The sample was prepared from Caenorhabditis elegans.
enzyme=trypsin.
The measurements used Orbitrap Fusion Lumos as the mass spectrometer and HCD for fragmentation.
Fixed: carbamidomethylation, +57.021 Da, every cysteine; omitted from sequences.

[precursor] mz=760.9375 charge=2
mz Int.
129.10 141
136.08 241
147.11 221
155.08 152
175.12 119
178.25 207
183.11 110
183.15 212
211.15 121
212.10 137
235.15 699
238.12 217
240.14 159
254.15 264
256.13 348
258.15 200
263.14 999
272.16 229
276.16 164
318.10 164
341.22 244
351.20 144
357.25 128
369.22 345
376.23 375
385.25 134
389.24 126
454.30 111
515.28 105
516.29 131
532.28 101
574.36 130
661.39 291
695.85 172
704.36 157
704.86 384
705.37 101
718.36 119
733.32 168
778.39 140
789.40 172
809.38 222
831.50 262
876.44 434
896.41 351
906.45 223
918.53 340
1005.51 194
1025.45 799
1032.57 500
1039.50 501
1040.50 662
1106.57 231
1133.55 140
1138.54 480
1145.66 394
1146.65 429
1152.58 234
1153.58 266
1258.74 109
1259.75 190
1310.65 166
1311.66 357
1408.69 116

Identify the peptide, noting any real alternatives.
VYILNSAVSSQIVK (prob. 99%)

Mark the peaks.
263.14 b2
235.15 a2
1032.57 y10
1146.65 y11 M+1
1145.66 y11
376.23 b3
918.53 y9
661.39 y6
831.50 y8
341.22 int(ILN)
136.08 Imm-Y
147.11 y1
258.15 int(SAV)
240.14 int(SAV-H2O)
129.10 y1-H2O
574.36 y5
1258.74 y12
Probable co-eluting peptide: LPGTIYSAAEEIEK (2+, m/z 760.90): b2 211.15, y2 276.16, b4 369.22, y3 389.24, y6 718.36, y7 789.40, y8 876.44, y9 1039.50, y10 1152.58, y12 1310.65